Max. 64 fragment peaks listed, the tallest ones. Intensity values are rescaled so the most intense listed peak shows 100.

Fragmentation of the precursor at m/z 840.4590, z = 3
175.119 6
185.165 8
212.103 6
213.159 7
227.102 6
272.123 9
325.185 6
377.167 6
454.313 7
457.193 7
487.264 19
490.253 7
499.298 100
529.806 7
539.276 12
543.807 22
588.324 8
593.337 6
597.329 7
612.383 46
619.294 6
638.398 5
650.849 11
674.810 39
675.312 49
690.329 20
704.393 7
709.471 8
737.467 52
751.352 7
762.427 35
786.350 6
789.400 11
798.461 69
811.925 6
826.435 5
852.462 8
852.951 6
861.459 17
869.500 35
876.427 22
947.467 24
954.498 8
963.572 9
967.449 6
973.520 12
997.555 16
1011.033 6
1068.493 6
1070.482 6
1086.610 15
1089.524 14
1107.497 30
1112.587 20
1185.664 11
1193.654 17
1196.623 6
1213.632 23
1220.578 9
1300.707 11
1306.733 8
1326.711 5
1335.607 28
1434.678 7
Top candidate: VVRVPSVPETELTDQAWLPAGVR, 0.99
Modified residues: none; Elemental formula: C113H183N31O34; Precursor error: +0.3 ppm; Matched intensity: 49%; Backbone bonds with an ion: 12 of 22; Protein's organism: Homo sapiens; Observed mass: 2518.355 Da; Order not shown by the fragments: V1-V4, P5-S6, P8-E11, P19-V22
Fragment annotation:
ion	m/z
y1+	175.119
y5+	499.298
y6+	612.383
y7+	798.461
y8+	869.500
y9+	997.555
y10+	1112.587
y11+	1213.632
y12+	1326.711
b4+	454.313
b6+	638.398
b7+	737.467
b11+	1193.654
b11++	597.329
b12+	1306.733
b13++	704.393
b16++	861.459
b17++	954.498
b18++	1011.033
b11-H2O++	588.324
b16-NH3++	852.951
a7+	709.471
internal PE	227.102
internal PAGV	325.185
internal PETE	457.193

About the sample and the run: Source organism: Homo sapiens. Conditions of this sample: strain: U2OS; treatment: hydroxyurea; time: 24 h; extract: His10-SUMO-2 conjugate purification (denaturing). Proteolysis: trypsin. Fragmentation by HCD.